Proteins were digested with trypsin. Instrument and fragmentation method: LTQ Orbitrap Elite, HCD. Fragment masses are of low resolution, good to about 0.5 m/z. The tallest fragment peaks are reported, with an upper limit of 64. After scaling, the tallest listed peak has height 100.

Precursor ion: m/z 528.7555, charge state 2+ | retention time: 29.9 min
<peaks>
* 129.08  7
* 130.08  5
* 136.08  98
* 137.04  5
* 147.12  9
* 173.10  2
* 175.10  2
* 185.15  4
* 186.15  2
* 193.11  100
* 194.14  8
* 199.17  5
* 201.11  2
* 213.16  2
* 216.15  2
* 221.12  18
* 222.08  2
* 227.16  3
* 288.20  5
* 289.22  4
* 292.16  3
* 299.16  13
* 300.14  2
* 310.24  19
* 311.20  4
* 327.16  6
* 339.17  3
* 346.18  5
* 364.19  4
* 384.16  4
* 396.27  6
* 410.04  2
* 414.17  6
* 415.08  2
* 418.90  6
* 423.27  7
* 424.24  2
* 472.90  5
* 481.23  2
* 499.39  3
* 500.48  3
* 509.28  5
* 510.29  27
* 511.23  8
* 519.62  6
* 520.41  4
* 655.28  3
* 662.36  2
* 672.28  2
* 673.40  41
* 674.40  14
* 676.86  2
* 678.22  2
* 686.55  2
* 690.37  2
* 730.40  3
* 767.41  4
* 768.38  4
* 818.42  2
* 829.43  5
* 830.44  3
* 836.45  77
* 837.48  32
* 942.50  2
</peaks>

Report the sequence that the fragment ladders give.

For the precursor at m/z 528.7555 in charge state 2+, the neutral mass is 1055.496 Da.

The y ions, taken from the C-terminus, build up from water plus a proton (19.018):
y1 147.12: +128.10 = K/Q
y2 310.24: +163.12 = Y
y3 423.27: +113.03 = L/I
y4 510.29: +87.02 = S
y5 673.40: +163.11 = Y
y6 836.45: +163.05 = Y
From the last y ion to the intact peptide (MH+): 220.05 = tentatively G + Y, order unknown

b ions: N-terminus first, starting mass one proton (1.007):
b2 221.12: +220.11 = tentatively G + Y, order unknown
b3 384.16: +163.04 = Y

Together the steps give [220.11]YYSLY(K/Q), with each open stretch written as its mass. Read L as L or I.

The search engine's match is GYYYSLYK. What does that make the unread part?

GY weighs 220.085, for the gap of 220.11.
Its calculated mass is 1055.496 Da, and the precursor gives 1055.496.

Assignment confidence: 99%
Peak annotations: [(193.11, "a2"), (136.08, "imm. Y"), (836.45, "y6"), (673.40, "y5"), (837.48, "y6 isotope"), (510.29, "y4"), (310.24, "y2"), (221.12, "b2"), (674.40, "y5 isotope"), (147.12, "y1"), (511.23, "y4 isotope"), (129.08, "y1-H2O"), (423.27, "y3"), (384.16, "b3"), (655.28, "y5-H2O"), (292.16, "y2-H2O"), (818.42, "y6-H2O"), (424.24, "y3 isotope")]